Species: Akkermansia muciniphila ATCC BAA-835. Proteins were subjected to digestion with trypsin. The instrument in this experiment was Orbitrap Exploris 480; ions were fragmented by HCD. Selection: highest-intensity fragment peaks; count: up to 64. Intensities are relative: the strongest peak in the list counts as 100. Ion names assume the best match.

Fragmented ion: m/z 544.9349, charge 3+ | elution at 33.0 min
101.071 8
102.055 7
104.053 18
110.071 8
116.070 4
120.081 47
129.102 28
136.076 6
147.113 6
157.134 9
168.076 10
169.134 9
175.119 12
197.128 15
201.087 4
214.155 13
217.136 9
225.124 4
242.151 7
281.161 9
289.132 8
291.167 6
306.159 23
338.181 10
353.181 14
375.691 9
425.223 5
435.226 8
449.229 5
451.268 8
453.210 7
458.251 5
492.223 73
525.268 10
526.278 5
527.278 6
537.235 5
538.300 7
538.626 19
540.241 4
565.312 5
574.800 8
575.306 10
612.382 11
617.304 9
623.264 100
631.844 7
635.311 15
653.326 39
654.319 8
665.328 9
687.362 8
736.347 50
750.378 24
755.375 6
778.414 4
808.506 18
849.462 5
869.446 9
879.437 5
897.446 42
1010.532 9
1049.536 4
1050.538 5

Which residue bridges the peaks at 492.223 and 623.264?
The gap comes to 131.041. The residue that fits is methionine (M), residue mass 131.040.

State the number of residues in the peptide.
14 residues in total.

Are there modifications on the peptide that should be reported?
No, none.

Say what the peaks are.
175.12,y1 +R
306.16,y2 +M
492.22,y4 +GE
623.26,y5 +M
736.35,y6 +L
338.18,b3 +LSH
451.27,b4 +L
538.30,b5 +S
653.33,b6 +D
750.38,b7 +P
375.69,b7++
897.45,b8 +F
449.23,b8++
1010.53,b9 +L
289.13,y2-NH3
635.31,b6-H2O
879.44,b8-H2O
869.45,a8
453.21,internal-HLSD
102.06,imm. E
104.05,imm. M
110.07,imm. H
120.08,imm. F

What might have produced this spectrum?
LSHLSDPFLMGEMR, high
Probably co-isolated: QLQIVAEAIKMDSGK [z=3] - y1 147.11, b2 242.15, y3 291.17, y5 537.24, y6 665.33, y7 778.41, y10 1049.54